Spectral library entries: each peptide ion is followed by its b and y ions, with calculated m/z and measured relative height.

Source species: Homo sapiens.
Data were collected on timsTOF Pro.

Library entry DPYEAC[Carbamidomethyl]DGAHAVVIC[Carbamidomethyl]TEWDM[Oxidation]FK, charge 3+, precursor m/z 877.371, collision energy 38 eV
(213.087 88) (b2)
(376.150 73) (b3)
(441.217 53) (y3)
(505.193 100) (b4)
(556.244 77) (y4)
(558.706 69) (b10^2)
(566.726 65) (y8^2)
(576.230 73) (b5)
(594.225 56) (b11^2)
(623.268 66) (y9^2)
(643.759 78) (b12^2)
(693.293 48) (b13^2)
(736.261 35) (b6)
(742.323 97) (y5)
(749.835 74) (b14^2)
(851.288 41) (b7)
(861.903 73) (y14^2)
(871.365 31) (y6)
(880.374 58) (b16^2)
(890.413 79) (y15^2)
(908.309 28) (b8)
(944.896 58) (b17^2)
(972.413 59) (y7)
(979.346 17) (b9)
(1027.942 26) (y17^2)
(1063.461 35) (y18^2)
(1127.982 59) (y19^2)
(1132.444 12) (y8)
(1209.514 33) (y20^2)
(1245.528 36) (y9)
(1344.596 43) (y10)
(1385.579 43) (b13)
(1514.702 23) (y12)

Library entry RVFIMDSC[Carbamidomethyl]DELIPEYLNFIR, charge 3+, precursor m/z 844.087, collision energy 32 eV
(288.203 14) (y2)
(403.245 25) (b3)
(435.271 23) (y3)
(516.329 74) (b4)
(526.282 80) (y8^2)
(549.314 38) (y4)
(562.747 32) (b9^2)
(582.824 16) (y9^2)
(627.268 20) (b10^2)
(639.366 28) (y10^2)
(647.370 20) (b5)
(662.398 44) (y5)
(683.810 77) (b11^2)
(740.352 89) (b12^2)
(762.397 14) (b6)
(788.879 23) (b13^2)
(825.462 35) (y6)
(849.429 25) (b7)
(853.400 26) (b14^2)
(934.932 18) (b15^2)
(954.504 25) (y7)
(1009.459 11) (b8)
(1051.557 100) (y8)
(1164.641 6) (y9)
(1253.529 25) (b10)
(1366.613 6) (b11)
(1479.697 16) (b12)

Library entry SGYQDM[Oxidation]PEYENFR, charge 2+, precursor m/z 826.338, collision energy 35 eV
(308.124 62) (b3)
(436.183 23) (b4)
(551.210 19) (b5)
(565.273 31) (y4)
(698.245 20) (b6)
(728.336 26) (y5)
(795.298 22) (b7)
(857.379 30) (y6)
(924.340 29) (b8)
(954.432 100) (y7)
(1087.404 29) (b9)
(1101.467 23) (y8)
(1216.446 7) (b10)
(1216.494 17) (y9)
(1344.552 18) (y10)

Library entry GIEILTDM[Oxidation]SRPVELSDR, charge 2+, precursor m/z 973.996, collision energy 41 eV
(413.239 67) (b4)
(490.262 100) (y4)
(526.324 48) (b5)
(619.305 36) (y5)
(815.426 37) (y7)
(971.527 76) (y8)
(976.466 34) (b9)

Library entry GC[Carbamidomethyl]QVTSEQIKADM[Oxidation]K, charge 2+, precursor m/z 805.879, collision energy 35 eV
(294.148 68) (y2)
(346.118 68) (b3)
(409.175 52) (y3)
(445.186 51) (b4)
(546.234 75) (b5)
(762.309 69) (b7)
(849.450 100) (y7)
(1065.525 52) (y9)

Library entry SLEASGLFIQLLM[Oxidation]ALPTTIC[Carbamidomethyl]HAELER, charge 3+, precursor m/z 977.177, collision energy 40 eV
(417.246 51) (y3)
(488.235 70) (b5)
(658.341 67) (b7)
(663.827 94) (y11^2)
(754.384 75) (y6)
(805.409 28) (b8)
(942.490 71) (y16^2)
(1063.061 65) (y18^2)
(1136.595 45) (y19^2)
(1300.682 100) (y23^2)
(1326.647 48) (y11)

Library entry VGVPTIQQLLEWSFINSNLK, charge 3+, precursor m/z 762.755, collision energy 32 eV
(554.793 100) (y9^2)
(575.315 48) (y5)
(688.399 75) (y6)
(695.409 86) (b7)
(835.467 51) (y7)
(922.499 48) (y8)
(936.551 40) (b9)
(1178.678 34) (b11)
(1451.789 45) (b13)

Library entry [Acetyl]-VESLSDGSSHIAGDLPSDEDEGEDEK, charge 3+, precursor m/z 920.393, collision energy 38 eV
(358.161 46) (b3)
(577.246 67) (y5)
(613.288 100) (b12^2)
(625.239 27) (y11^2)
(641.799 64) (b13^2)
(673.304 44) (b6)
(699.313 88) (b14^2)
(706.289 37) (y6)
(804.381 67) (b16^2)
(847.897 39) (b17^2)
(904.389 44) (b9)
(1091.967 84) (b21^2)
(1225.570 33) (b12)
(1282.591 33) (b13)
(1397.618 49) (b14)

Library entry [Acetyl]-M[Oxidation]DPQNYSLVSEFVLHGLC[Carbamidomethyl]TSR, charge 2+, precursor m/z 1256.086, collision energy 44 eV
(830.394 42) (y7)
(943.478 54) (y8)
(1042.546 31) (y9)
(1193.514 100) (b10)
(1322.557 50) (b11)
(1469.625 28) (b12)

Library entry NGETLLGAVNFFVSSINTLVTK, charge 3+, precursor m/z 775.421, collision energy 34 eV
(301.114 34) (b3)
(628.330 22) (b6)
(675.404 100) (y6)
(788.488 15) (y7)
(848.967 38) (y16^2)
(855.457 29) (b9)
(962.552 35) (y9)
(969.500 22) (b10)
(1208.688 3) (y11)

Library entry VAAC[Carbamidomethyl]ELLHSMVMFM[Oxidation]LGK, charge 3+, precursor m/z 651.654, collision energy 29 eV
(317.218 49) (y3)
(531.223 40) (b5)
(598.785 68) (y10^2)
(644.307 5) (b6)
(711.869 43) (y12^2)
(742.363 36) (y6)
(776.390 57) (y13^2)
(841.431 85) (y7)
(856.406 53) (y14^2)
(891.924 100) (y15^2)
(894.450 42) (b8)
(927.443 64) (y16^2)
(1059.504 24) (y9)
(1196.562 30) (y10)